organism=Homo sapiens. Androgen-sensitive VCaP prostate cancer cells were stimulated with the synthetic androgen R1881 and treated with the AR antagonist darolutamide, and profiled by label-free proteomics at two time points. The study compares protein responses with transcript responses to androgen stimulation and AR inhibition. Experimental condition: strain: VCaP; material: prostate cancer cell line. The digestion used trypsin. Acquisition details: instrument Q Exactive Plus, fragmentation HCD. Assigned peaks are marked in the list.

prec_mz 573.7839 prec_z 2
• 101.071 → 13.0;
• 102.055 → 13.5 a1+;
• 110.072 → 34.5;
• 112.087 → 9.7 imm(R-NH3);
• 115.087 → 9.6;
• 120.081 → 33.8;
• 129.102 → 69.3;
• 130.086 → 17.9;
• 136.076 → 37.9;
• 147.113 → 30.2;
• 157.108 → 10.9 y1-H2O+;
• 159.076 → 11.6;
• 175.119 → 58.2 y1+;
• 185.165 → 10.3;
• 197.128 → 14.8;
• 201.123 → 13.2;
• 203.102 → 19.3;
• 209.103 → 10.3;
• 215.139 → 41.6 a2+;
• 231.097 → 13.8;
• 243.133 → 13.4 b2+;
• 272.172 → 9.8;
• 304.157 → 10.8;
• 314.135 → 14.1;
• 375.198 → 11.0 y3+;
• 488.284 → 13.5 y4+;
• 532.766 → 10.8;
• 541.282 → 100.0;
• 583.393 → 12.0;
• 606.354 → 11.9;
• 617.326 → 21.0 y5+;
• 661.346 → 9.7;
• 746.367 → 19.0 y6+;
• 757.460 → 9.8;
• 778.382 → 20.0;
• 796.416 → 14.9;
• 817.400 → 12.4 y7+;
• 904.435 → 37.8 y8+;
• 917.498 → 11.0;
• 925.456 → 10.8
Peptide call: ELSAEEIAER
Estimated confidence: 0.99
Alternatives: -
Modified residues: none | Elemental formula: C47H79N13O20 | Bond coverage: 7 of 9 | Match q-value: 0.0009 | From protein: Protein RIC-3 (RIC3, Q7Z5B4) | Taxon: Homo sapiens | Residues whose order the peaks leave open: E1-L2, A8-E9